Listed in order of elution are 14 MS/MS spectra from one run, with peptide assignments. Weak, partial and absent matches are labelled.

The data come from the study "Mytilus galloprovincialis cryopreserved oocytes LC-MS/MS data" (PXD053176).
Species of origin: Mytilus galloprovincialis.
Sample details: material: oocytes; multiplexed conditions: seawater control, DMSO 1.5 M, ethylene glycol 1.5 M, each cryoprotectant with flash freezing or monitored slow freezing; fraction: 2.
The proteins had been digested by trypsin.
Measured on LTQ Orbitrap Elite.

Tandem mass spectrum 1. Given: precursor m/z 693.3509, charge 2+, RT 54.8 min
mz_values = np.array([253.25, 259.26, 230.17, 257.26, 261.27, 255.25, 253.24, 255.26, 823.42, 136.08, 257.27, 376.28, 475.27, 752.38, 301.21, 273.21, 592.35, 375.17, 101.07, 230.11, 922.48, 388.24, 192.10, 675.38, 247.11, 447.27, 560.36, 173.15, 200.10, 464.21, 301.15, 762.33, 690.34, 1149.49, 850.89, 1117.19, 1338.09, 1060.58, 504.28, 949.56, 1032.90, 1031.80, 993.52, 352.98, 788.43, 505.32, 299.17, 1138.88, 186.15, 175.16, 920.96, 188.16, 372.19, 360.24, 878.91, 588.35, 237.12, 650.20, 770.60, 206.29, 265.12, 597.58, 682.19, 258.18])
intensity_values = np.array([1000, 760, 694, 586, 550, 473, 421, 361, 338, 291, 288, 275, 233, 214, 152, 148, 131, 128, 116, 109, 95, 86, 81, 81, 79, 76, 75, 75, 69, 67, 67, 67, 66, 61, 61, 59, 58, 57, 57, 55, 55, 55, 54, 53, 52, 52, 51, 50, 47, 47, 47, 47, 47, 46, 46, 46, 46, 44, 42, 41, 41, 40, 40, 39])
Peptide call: YTQAVAC[Carbamidomethyl]SEK[TMT6plex], probability 99%
Explained peaks: 101.07 [imm. Q], 136.08 [imm. Y], 230.17 [whole tag], 237.12 [a2], 247.11 [b2-H2O], 265.12 [b2], 375.17 [b3-H2O], 376.28 [y1], 464.21 [b4], 505.32 [y2], 592.35 [y3], 752.38 [y4], 823.42 [y5], 922.48 [y6], 993.52 [y7]

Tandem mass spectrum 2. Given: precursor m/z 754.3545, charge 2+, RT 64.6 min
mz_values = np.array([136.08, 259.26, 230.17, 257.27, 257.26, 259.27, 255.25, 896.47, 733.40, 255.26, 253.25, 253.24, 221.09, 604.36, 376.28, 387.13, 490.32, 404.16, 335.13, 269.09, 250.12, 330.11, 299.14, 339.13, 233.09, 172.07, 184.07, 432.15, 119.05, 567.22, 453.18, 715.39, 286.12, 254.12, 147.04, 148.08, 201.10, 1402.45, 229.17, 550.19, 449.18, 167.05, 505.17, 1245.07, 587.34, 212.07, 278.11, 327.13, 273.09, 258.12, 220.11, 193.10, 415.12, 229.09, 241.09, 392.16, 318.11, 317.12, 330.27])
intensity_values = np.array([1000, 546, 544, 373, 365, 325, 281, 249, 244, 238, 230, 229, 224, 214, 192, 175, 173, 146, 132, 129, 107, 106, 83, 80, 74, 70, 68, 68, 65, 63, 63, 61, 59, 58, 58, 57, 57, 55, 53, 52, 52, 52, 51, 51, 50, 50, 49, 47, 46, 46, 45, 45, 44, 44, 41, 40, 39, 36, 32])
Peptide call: YGNNYYENNK[TMT6plex], probability 99%
Explained peaks: 136.08 [imm. Y], 193.10 [a2], 221.09 [b2], 230.17 [whole tag], 286.12 [int GNN], 317.12 [b3-H2O], 318.11 [b3-NH3], 335.13 [b3], 376.28 [y1], 392.16 [int NNY], 432.15 [b4-NH3], 449.18 [b4], 490.32 [y2], 587.34 [y3-NH3], 604.36 [y3], 715.39 [y4-H2O], 733.40 [y4], 896.47 [y5]

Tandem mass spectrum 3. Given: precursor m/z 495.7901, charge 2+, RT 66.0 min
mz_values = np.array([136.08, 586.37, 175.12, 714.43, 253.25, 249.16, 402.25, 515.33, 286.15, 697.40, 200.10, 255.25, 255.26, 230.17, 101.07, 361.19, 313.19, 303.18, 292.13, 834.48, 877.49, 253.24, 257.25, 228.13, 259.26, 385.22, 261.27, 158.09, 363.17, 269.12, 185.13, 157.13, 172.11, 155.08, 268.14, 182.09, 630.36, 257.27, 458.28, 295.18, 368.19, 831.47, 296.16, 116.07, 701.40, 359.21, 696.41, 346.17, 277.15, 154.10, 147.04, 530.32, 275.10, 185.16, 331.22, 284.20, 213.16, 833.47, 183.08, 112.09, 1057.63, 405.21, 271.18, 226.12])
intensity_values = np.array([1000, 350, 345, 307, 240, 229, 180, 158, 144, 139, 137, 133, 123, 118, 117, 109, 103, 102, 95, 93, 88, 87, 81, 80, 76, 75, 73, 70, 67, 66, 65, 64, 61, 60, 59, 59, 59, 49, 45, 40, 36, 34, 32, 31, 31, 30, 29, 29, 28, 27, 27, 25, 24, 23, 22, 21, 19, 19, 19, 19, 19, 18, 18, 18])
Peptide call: LYQAIVQR, probability 99%
Explained peaks: 101.07 [imm. Q], 112.09 [imm. R-NH3], 136.08 [imm. Y], 157.13 [int AI-CO], 158.09 [y1-NH3], 172.11 [int QA-CO], 175.12 [y1], 185.13 [int AI], 185.16 [int IV-CO], 200.10 [int QA], 213.16 [int IV], 228.13 [int VQ], 249.16 [a2], 277.15 [b2], 284.20 [int AIV], 286.15 [y2-NH3], 292.13 [int YQ], 303.18 [y2], 313.19 [int QAI], 363.17 [int YQA], 385.22 [y3-NH3], 402.25 [y3], 405.21 [b3], 515.33 [y4], 586.37 [y5], 697.40 [y6-NH3], 714.43 [y6], 877.49 [y7]

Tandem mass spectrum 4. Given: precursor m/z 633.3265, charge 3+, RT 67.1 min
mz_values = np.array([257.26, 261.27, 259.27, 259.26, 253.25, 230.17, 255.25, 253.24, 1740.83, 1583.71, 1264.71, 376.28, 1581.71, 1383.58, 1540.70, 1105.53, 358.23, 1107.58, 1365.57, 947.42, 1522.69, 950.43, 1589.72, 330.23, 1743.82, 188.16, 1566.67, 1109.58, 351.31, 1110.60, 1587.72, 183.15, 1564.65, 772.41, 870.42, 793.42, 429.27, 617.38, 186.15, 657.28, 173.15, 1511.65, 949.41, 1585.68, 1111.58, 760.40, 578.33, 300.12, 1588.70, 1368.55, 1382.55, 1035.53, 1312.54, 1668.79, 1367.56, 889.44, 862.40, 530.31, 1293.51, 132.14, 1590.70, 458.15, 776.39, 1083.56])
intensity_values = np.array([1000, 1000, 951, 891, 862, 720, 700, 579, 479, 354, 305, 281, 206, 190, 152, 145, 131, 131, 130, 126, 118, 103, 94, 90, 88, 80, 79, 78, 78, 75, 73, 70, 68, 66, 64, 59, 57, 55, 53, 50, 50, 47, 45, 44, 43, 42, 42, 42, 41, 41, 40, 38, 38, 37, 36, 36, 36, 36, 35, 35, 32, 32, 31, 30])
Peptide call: [TMT6plex]-QATQNPVDQSSDK[TMT6plex] and a sodium ion in place of a proton (+21.982 Da), position not fixed by the fragments, probability 40% or none of these, probability 60%
Explained peaks: 230.17 [whole tag], 330.23 [a1], 358.23 [b1], 376.28 [y1], 429.27 [b2], 530.31 [b3], 578.33 [y3], 772.41 [b5], 776.39 [y5-NH3], 793.42 [y5], 1522.69 [b12]

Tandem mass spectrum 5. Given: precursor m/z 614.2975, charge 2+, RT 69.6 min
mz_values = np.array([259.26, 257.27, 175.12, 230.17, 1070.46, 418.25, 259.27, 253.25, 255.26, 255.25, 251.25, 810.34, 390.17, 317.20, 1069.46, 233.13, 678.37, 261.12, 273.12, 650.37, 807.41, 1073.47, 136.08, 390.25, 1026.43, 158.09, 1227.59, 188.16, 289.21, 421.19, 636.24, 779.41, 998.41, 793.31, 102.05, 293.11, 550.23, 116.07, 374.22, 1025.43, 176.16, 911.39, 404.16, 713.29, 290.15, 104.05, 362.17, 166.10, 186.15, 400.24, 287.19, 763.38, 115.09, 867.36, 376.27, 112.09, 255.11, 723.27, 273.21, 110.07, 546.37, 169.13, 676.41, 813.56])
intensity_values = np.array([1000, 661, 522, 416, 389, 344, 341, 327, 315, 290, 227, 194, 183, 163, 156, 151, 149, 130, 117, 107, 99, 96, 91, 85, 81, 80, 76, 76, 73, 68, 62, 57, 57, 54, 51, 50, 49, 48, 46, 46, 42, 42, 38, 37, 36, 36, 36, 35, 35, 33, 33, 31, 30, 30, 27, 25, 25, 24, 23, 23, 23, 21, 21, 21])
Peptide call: [TMT6plex]-STPYEMDR, probability 99%
Explained peaks: 102.05 [imm. E], 104.05 [imm. M], 112.09 [imm. R-NH3], 136.08 [imm. Y], 158.09 [y1-NH3], 175.12 [y1], 230.17 [whole tag], 273.12 [y2-NH3], 289.21 [a1], 290.15 [y2], 317.20 [b1], 362.17 [int TPY], 390.17 [int PYE], 390.25 [a2], 400.24 [b2-H2O], 404.16 [y3-NH3], 418.25 [b2], 421.19 [y3], 550.23 [y4], 636.24 [int PYEMD], 650.37 [a4], 678.37 [b4], 713.29 [y5], 779.41 [a5], 793.31 [y6-NH3], 807.41 [b5], 810.34 [y6], 911.39 [y7], 1227.59 [precursor]

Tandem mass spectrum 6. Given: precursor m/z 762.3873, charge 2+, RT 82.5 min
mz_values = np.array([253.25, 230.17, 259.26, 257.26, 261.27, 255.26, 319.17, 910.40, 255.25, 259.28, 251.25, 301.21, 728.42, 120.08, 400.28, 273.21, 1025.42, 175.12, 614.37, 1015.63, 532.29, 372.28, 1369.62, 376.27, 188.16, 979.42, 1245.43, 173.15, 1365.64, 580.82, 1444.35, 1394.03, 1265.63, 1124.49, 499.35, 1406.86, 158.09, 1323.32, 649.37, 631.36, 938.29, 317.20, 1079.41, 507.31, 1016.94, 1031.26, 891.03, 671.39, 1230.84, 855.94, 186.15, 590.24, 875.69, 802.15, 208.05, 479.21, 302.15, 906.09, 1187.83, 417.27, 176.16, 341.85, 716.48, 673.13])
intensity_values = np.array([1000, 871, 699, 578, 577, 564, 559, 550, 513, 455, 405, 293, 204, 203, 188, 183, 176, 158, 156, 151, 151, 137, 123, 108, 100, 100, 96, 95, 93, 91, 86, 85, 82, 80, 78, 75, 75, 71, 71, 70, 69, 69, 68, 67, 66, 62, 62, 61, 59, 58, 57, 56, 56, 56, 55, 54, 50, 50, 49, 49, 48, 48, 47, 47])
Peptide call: [TMT6plex]-AVVN[Deamidated]GGFQSDGSR, probability 99%
Explained peaks: 120.08 [imm. F], 158.09 [y1-NH3], 175.12 [y1], 230.17 [whole tag], 273.21 [a1], 301.21 [b1], 302.15 [y3-NH3], 319.17 [y3], 372.28 [a2], 400.28 [b2], 499.35 [b3], 614.37 [b4], 671.39 [b5], 728.42 [b6], 910.40 [y9], 1025.42 [y10], 1124.49 [y11]

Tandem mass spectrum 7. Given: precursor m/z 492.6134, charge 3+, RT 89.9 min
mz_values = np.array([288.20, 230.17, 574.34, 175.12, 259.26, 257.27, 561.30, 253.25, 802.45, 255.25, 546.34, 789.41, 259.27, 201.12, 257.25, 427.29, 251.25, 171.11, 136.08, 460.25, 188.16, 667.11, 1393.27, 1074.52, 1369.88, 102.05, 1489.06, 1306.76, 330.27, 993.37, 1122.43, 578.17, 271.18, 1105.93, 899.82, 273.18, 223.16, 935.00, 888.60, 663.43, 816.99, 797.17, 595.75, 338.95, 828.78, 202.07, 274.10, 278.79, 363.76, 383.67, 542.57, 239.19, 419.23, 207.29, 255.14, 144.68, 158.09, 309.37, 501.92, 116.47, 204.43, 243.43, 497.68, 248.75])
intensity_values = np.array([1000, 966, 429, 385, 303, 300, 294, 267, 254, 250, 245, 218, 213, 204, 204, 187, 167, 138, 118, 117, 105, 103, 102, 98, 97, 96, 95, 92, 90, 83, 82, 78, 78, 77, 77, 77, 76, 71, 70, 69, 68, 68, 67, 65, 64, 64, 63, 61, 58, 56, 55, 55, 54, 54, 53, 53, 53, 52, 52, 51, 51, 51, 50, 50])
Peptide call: K[TMT6plex]SELDITGDIR, probability 80% or [TMT6plex]-KSELDITGDIR, probability 20%
These differ only in where the modification sits.
Explained peaks (best match): 102.05 [imm. E], 158.09 [y1-NH3], 175.12 [y1], 230.17 [whole tag], 271.18 [y2-NH3], 274.10 [int TGD], 288.20 [y2], 330.27 [a1], 427.29 [b2-H2O], 460.25 [y4], 546.34 [a3], 561.30 [y5], 574.34 [b3], 789.41 [y7], 802.45 [b5]

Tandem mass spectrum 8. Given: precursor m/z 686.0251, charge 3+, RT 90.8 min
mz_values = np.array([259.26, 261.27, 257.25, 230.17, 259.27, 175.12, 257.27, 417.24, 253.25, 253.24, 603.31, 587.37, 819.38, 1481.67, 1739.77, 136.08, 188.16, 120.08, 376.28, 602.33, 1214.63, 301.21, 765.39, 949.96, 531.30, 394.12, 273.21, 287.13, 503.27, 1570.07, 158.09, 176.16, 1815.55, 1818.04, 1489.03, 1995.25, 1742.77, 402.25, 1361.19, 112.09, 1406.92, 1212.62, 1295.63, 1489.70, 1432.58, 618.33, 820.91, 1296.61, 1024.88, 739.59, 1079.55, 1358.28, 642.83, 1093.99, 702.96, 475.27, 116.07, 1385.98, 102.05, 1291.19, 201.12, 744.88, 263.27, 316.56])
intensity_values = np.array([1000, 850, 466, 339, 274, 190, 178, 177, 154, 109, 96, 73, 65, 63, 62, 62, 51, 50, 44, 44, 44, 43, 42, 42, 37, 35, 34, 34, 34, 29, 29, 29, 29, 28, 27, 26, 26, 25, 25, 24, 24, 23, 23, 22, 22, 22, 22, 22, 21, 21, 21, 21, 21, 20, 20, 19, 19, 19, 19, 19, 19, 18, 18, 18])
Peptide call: [TMT6plex]-ATESFK[TMT6plex]DTDADVE[Methyl]R, probability 20% or [TMT6plex]-ATESFK[TMT6plex]DTDAD[Methyl]VER, probability 15% or none of these, probability 65%
These differ only in where the modification sits.
Explained peaks (best match): 102.05 [imm. E], 112.09 [imm. R-NH3], 120.08 [imm. F], 158.09 [y1-NH3], 175.12 [y1], 230.17 [whole tag], 273.21 [a1], 301.21 [b1], 402.25 [b2], 417.24 [y3], 531.30 [b3], 603.31 [y5], 618.33 [b4], 765.39 [b5], 819.38 [y7]

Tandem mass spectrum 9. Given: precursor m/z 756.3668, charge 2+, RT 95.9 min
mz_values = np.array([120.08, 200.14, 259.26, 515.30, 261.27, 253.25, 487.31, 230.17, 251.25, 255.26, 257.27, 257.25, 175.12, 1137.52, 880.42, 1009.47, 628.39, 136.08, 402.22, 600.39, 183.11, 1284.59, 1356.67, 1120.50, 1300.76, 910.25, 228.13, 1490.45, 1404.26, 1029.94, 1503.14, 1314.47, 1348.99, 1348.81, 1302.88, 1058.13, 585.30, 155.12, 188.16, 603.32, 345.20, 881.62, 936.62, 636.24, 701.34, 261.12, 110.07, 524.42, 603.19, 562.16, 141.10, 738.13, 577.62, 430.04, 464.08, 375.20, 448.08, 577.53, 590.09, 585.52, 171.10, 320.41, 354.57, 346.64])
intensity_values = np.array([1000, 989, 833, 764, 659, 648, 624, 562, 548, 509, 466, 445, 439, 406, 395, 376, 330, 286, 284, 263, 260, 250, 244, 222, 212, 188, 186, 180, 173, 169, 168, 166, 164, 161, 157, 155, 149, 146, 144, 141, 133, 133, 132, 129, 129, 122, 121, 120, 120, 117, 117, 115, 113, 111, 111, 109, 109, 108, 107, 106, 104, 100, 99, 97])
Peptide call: NLFQENYNNSIR, probability 99%
Explained peaks: 120.08 [imm. F], 136.08 [imm. Y], 175.12 [y1], 200.14 [a2], 228.13 [b2], 375.20 [b3], 603.32 [y5], 880.42 [y7], 1009.47 [y8], 1120.50 [y9-NH3], 1284.59 [y10]

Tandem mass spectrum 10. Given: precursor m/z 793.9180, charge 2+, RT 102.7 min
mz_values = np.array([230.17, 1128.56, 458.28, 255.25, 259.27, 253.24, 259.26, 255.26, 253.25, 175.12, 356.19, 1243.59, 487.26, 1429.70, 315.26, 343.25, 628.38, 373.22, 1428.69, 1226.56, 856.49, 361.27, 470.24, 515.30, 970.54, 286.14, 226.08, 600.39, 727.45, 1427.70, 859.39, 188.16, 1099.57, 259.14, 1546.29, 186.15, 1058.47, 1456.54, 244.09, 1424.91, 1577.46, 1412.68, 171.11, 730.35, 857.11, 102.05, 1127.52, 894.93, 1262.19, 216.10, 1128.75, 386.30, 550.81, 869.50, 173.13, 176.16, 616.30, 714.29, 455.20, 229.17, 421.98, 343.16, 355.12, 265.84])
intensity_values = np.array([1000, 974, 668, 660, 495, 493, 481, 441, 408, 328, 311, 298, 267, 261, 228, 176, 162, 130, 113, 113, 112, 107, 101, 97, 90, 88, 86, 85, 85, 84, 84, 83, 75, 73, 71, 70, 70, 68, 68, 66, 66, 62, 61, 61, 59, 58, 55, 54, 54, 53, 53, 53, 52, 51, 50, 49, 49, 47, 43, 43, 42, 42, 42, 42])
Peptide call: [TMT6plex]-LN[Deamidated]GLVENENPTR selected as M+1, probability 90%
Explained peaks: 102.05 [imm. E], 171.11 [int GL], 175.12 [y1], 216.10 [int EN-CO], 226.08 [int EN-H2O], 230.17 [whole tag], 244.09 [int EN], 259.14 [y2-NH3], 286.14 [int N[Deamidated]GL], 315.26 [a1], 343.16 [int VEN], 343.25 [b1], 356.19 [y3-NH3], 373.22 [y3], 458.28 [b2], 470.24 [y4-NH3], 487.26 [y4], 515.30 [b3], 600.39 [a4], 616.30 [y5], 628.38 [b4], 727.45 [b5], 730.35 [y6], 856.49 [b6], 859.39 [y7], 970.54 [b7], 1099.57 [b8], 1128.56 [y10], 1226.56 [y11-NH3], 1243.59 [y11]

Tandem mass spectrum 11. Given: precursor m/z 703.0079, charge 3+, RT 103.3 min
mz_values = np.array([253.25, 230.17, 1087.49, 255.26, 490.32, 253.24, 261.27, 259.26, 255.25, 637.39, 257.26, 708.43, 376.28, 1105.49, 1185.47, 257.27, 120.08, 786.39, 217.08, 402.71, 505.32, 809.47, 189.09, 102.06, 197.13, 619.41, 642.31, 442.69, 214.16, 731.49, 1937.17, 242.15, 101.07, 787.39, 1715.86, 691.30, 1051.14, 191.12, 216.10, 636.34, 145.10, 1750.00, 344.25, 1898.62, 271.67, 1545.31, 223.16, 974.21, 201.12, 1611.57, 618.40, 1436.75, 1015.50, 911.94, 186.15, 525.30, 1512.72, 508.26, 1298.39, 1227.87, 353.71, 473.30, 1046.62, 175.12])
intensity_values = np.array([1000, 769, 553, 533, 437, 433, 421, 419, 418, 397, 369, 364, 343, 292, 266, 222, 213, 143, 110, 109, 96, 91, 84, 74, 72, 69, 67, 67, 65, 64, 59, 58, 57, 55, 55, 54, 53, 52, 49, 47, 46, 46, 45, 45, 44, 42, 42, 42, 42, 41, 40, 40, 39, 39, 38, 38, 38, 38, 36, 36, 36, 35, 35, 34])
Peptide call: [TMT6plex]-RSS[Phospho]EDEGDLTAFNK[TMT6plex], probability 60% or [TMT6plex]-RS[Phospho]SEDEGDLTAFNK[TMT6plex], probability 35%
These differ only in where the modification sits.
Explained peaks (best match): 102.06 [imm. E], 120.08 [imm. F], 230.17 [whole tag], 271.67 [b3-H3PO4++], 376.28 [y1], 442.69 [b5++], 473.30 [b2], 490.32 [y2], 637.39 [y3], 691.30 [b10-H2O++], 708.43 [y4], 786.39 [b5-H3PO4], 809.47 [y5], 1087.49 [b8-H3PO4], 1185.47 [b8]

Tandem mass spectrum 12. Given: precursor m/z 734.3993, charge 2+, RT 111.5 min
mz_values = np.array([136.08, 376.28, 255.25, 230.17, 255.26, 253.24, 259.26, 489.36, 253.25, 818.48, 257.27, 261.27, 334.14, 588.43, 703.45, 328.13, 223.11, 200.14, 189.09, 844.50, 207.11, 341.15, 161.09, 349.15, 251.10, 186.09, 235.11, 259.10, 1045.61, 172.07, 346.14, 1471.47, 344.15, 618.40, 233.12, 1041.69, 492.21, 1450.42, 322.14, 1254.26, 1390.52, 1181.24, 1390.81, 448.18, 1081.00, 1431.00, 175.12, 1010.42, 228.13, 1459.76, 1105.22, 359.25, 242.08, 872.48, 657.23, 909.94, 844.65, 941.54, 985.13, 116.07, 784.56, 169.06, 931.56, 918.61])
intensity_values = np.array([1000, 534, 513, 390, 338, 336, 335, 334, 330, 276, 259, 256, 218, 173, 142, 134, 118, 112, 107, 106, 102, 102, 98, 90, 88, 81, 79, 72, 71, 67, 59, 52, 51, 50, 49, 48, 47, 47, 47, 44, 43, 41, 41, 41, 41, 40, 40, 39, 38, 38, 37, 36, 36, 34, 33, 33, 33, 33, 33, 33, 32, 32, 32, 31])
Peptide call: TSYANIDDVIK[TMT6plex], probability 99%
Explained peaks: 136.08 [imm. Y], 161.09 [a2], 189.09 [b2], 230.17 [whole tag], 322.14 [int SYA], 334.14 [b3-H2O], 344.15 [int IDD], 349.15 [int YAN], 359.25 [y1-NH3], 376.28 [y1], 489.36 [y2], 588.43 [y3], 703.45 [y4], 818.48 [y5], 931.56 [y6], 1045.61 [y7]

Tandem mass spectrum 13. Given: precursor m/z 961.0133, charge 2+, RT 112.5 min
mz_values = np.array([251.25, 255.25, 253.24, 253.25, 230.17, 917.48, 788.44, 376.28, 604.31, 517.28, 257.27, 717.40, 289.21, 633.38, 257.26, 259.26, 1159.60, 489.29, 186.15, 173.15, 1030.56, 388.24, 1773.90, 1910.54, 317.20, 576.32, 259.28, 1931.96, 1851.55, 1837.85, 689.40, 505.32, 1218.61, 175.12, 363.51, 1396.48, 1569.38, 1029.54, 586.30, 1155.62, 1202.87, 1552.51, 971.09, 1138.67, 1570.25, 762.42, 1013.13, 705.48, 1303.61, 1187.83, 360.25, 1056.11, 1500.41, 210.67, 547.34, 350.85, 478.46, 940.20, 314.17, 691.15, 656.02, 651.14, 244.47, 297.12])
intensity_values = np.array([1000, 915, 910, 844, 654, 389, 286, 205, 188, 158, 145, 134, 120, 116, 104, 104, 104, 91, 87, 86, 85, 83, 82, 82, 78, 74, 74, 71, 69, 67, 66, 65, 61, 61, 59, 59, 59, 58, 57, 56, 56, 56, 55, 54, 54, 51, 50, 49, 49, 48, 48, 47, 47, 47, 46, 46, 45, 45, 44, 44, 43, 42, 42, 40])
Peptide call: no reliable match

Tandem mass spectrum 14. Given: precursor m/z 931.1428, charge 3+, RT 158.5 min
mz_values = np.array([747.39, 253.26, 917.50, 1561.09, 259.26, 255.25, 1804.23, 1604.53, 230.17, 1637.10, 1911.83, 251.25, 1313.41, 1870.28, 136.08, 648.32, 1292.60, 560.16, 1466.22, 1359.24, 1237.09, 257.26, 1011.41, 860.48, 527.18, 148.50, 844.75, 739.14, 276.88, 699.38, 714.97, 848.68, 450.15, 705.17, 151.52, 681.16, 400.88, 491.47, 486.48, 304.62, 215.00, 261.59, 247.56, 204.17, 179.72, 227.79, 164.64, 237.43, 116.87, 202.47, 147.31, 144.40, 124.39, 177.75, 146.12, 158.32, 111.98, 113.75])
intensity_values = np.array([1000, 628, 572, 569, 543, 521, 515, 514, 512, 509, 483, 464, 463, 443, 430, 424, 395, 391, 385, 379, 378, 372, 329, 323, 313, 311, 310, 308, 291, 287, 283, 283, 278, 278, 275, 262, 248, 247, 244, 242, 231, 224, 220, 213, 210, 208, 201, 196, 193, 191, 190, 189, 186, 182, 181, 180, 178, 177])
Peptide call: [TMT6plex]-METGVLGNALQGVPEEEEDTSK[TMT6plex], probability 60% or none of these, probability 40%
Explained peaks: 230.17 [whole tag], 648.32 [b4], 747.39 [b5], 860.48 [b6], 917.50 [b7], 1292.60 [y9]